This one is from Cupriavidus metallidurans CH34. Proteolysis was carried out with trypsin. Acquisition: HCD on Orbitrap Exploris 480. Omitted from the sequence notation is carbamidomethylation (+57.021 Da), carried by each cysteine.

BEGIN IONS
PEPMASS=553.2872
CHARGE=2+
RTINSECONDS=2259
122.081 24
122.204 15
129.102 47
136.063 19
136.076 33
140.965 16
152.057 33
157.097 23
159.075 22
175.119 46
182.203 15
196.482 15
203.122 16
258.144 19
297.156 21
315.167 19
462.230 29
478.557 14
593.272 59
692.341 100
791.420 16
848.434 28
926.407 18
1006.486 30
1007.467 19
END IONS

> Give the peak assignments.
175.119 y1+, 462.230 y4+, 593.272 y5+, 692.341 y6+, 848.434 y8+, 157.097 b2+, 258.144 b3+, 315.167 b4+, 297.156 b4-H2O+, 129.102 a2+, 159.075 internal GT

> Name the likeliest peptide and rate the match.
VGTGVVMATDR (confidence 0.99)

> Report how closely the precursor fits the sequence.
Calculation gives m/z 553.2871, hence an error of +0.1 ppm.

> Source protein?
BON domain-containing protein (Rmet_3428, Q1LHS6), residues 45 to 55.

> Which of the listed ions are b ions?
b2, b3 and b4.